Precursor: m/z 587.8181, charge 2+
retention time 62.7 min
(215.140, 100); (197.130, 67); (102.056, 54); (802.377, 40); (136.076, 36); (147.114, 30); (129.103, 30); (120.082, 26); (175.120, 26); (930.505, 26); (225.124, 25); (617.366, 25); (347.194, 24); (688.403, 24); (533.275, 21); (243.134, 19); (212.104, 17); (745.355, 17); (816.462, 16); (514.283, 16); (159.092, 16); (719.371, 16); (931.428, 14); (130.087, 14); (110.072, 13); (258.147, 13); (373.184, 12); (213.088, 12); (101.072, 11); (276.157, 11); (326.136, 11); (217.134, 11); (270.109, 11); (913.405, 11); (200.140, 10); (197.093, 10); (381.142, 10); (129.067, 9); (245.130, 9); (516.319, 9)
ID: FPNQATVLER (99%)
Formula: C52H83N15O16
Calculated mass: 1173.6142 Da
Precursor error: +6.3 ppm
Protein match: Eukaryotic translation initiation factor 3 subunit C (NIP1, Q5AML1)
Protein's organism: Candida albicans
Measured neutral mass: 1173.622 Da
Stretches of unproven order: V7-E9
Peak labels: [(101.072, "Q immonium"), (102.056, "E immonium"), (120.082, "F immonium"), (175.120, "y1"), (217.134, "a2"), (245.130, "b2"), (514.283, "y9^2+"), (516.319, "y4"), (617.366, "y5"), (688.403, "y6"), (816.462, "y7"), (930.505, "y8")]
Probably mixed in: ELEGPDWAEK [z=2] - y1 147.114, b2 243.134, y2 276.157, y3 347.194, y4 533.275, y6 745.355, y7 802.377, y8 931.428

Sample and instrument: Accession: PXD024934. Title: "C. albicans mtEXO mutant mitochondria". The biological material was derived from Candida albicans. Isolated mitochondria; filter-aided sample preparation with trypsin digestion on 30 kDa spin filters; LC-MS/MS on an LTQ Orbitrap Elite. The sample: material: isolated mitochondria; extract: FASP trypsin digest. The proteins underwent trypsin digestion. Fragmentation: HCD; instrument: LTQ Orbitrap Elite.